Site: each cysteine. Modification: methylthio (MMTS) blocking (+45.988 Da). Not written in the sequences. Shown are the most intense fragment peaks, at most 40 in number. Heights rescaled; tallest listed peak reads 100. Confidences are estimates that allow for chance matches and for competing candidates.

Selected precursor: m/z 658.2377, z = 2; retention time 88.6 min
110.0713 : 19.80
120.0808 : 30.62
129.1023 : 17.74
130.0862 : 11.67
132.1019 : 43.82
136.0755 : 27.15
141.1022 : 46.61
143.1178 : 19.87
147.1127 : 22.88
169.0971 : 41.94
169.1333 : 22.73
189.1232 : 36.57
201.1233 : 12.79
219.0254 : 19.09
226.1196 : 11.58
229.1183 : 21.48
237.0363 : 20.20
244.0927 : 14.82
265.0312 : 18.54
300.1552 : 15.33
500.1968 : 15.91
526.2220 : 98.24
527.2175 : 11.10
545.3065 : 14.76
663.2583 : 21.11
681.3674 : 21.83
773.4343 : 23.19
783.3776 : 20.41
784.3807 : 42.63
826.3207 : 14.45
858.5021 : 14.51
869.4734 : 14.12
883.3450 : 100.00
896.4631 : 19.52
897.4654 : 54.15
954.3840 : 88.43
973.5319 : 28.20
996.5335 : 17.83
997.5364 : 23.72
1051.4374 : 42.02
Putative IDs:
1. CDPAGYYCGFK, probability 99%
PTMs: only the fixed ones; Mass error: +5.1 ppm; Cleavages seen: 7 of 10; Protein match: Proteasome subunit alpha type-6 (Psma6, P60901); Location: 154-164; Protein's organism: Rattus norvegicus; Measured neutral mass: 1314.461 Da; Stretches of unproven order: C1-D2, C8-F10
Peak labels: {"immonium F": 120.0808, "y1-H2O": 129.1023, "y1-NH3": 130.0862, "immonium Y": 136.0755, "internal PA-CO": 141.1022, "y1": 147.1127, "internal PA": 169.0971, "internal PAG": 226.1196, "a2": 237.0363, "b2": 265.0312, "y4": 500.1968, "y9++": 526.2220, "y5": 663.2583, "y6": 826.3207, "y7": 883.3450, "y8": 954.3840, "y9": 1051.4374}

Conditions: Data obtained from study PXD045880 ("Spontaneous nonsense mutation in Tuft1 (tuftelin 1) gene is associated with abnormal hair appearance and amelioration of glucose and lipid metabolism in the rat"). The biological material was derived from Rattus norvegicus. Sample conditions: strain: BXH6 recombinant inbred; material: liver; genotype: Tuft1 nonsense mutant. enzyme=trypsin. Run on Orbitrap Exploris 480, fragmented with HCD.